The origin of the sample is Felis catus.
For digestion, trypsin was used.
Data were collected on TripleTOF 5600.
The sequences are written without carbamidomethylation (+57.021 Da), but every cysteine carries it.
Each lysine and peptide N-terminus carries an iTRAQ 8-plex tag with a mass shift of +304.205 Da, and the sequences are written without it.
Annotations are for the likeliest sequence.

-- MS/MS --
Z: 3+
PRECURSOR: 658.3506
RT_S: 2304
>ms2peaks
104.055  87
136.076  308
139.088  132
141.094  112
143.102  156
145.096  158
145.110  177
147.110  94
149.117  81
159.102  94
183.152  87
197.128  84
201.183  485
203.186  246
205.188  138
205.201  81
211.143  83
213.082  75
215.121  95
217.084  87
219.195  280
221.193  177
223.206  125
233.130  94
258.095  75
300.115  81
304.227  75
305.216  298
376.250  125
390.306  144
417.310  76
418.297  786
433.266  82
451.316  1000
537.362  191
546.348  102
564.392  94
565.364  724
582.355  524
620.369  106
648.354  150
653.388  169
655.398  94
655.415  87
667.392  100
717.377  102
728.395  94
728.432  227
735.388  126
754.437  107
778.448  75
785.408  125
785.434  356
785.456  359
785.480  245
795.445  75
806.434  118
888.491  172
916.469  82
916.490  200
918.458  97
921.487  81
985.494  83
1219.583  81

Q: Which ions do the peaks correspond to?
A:
- imm. M, 104.06
- imm. Y, 136.08
- a1, 390.31
- b1, 418.30
- y1, 451.32
- a2, 537.36
- b2, 565.36
- y2, 582.36
- y3, 653.39
- b3, 728.43
- y4, 754.44
- b4, 785.46
- a5, 888.49
- b5, 916.49
- b6-H2O, 985.49
- b8, 1219.58

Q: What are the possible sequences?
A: LFYGMSSETAMK (secure, 99%)

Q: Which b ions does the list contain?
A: b1, b2, b3, b4, b5 and b8.

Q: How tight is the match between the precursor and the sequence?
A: The mass error is +2.0 ppm, as the calculated m/z is 658.3493.

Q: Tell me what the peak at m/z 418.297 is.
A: Peak at m/z 418.297, assigned b1: the first residue (L), charge 1+.